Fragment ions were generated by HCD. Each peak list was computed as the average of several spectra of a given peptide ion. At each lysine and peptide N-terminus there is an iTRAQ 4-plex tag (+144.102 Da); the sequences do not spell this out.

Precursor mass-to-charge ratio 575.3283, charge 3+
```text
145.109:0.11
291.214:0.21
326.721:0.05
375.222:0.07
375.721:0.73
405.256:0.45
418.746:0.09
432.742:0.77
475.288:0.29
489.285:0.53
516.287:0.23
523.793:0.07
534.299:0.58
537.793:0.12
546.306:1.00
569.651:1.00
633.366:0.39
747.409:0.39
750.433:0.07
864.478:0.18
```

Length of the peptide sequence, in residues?
11 residues long.

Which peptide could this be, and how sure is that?
AKFDNLNVENK
Estimated confidence: 0.99

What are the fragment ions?
145.11 → cleaved tag
291.21 → y_1
375.72 → b_4^2+
405.26 → y_2
432.74 → b_5^2+
489.29 → b_6^2+
516.29 → y_3-H2O
534.30 → y_3
537.79 → b_7-NH3^2+
546.31 → b_7^2+
569.65 → p-NH3^3+
633.37 → y_4
747.41 → y_5
750.43 → b_4
864.48 → b_5